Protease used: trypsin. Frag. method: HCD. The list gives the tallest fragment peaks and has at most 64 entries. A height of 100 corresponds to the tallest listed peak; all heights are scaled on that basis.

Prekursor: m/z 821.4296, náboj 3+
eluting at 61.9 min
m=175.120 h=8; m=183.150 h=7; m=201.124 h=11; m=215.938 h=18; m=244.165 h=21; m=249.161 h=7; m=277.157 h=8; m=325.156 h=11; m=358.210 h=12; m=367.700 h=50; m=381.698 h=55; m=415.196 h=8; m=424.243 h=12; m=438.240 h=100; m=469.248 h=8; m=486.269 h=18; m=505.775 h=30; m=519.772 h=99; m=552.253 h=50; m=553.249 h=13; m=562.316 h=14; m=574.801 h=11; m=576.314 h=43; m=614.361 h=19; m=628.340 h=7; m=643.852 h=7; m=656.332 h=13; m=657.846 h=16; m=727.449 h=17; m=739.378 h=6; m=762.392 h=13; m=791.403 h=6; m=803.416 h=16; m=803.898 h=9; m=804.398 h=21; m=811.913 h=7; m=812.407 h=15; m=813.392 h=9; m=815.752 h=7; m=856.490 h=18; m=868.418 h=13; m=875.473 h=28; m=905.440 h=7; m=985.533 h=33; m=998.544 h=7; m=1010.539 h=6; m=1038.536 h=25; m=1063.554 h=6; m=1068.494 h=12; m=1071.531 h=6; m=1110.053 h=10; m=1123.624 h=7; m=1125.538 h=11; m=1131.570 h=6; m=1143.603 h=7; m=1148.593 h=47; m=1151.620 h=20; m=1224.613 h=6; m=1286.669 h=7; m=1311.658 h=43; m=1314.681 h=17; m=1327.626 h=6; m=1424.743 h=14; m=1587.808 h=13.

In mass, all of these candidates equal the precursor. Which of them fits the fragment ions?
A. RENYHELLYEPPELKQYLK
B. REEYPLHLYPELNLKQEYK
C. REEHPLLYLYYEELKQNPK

Option C: REEHPLLYLYYEELKQNPK. A count of matched b and y ions gives 0 for A, 4 for B and 30 for C.

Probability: 0.99
Explained peaks: 438.240 is b7++ | 519.772 is b8++ | 381.698 is b6++ | 552.253 is b4 | 1148.593 is y9 | 1311.658 is y10 | 576.314 is b9++ | 985.533 is y8 | 875.473 is b7 | 1038.536 is b8 | 244.165 is y2 | 1151.620 is b9 | 614.361 is y5 | 856.490 is y7 | 486.269 is y4 | 1314.681 is b10 | 727.449 is y6 | 657.846 is b10++ | 1424.743 is y11 | 762.392 is b6 | 656.332 is y10++ | 868.418 is b13++ | 1587.808 is y12 | 358.210 is y3 | 574.801 is y9++ | 325.156 is b5++ | 1110.053 is b17++ | 803.898 is b12++ | 277.157 is internal LY | 415.196 is b3 | 249.161 is internal LY-CO | 1123.624 is a9 | 815.752 is p-NH3+++ | 1010.539 is a8 | 739.378 is b11++ | 1131.570 is y9-NH3